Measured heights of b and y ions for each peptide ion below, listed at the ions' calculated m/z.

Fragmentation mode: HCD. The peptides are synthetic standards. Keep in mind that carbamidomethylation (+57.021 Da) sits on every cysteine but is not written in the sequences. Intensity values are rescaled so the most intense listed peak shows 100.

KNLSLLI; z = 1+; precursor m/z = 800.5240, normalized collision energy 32
243.145: 32 <b2>, 245.186: 10 <y2>, 356.229: 69 <b3>, 358.270: 2 <y3>, 443.261: 43 <b4>,
445.302: 1 <y4>, 556.345: 100 <b5>, 558.386: 2 <y5>, 669.429: 85 <b6>, 672.429: 2 <y6>

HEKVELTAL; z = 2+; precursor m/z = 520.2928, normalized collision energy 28
132.102: 26 <y1>, 203.139: 51 <y2>, 267.109: 19 <b2>, 304.187: 15 <y3>, 312.161: 5 <b5²⁺>,
368.703: 16 <b6²⁺>, 395.204: 7 <b3>, 417.271: 3 <y4>, 419.227: 43 <b7²⁺>, 454.745: 100 <b8²⁺>,
494.272: 8 <b4>, 623.315: 23 <b5>, 736.399: 45 <b6>, 773.477: 11 <y7>, 837.446: 42 <b7>,
902.519: 12 <y8>, 908.484: 16 <b8>

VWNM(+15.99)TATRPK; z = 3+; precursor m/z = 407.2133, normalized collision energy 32
147.113: 6 <y1>, 244.166: 26 <y2>, 251.161: 2 <y4²⁺>, 286.155: 24 <b2>, 286.679: 3 <y5²⁺>,
337.203: 4 <y6²⁺>, 400.198: 15 <b3>, 400.267: 15 <y3>, 410.721: 16 <y7²⁺>, 467.742: 29 <y8²⁺>,
501.314: 99 <y4>, 547.233: 5 <b4>, 560.782: 14 <y9²⁺>, 572.352: 90 <y5>, 648.281: 1 <b5>,
673.399: 100 <y6>, 820.435: 19 <y7>, 934.477: 13 <y8>

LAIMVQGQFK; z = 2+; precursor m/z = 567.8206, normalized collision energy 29
147.113: 50 <y1>, 185.128: 55 <b2>, 294.181: 23 <y2>, 298.213: 33 <b3>, 475.760: 6 <y8²⁺>,
479.261: 34 <y4>, 607.320: 31 <y5>, 706.388: 91 <y6>, 837.429: 100 <y7>, 950.513: 59 <y8>,
1021.550: 22 <y9>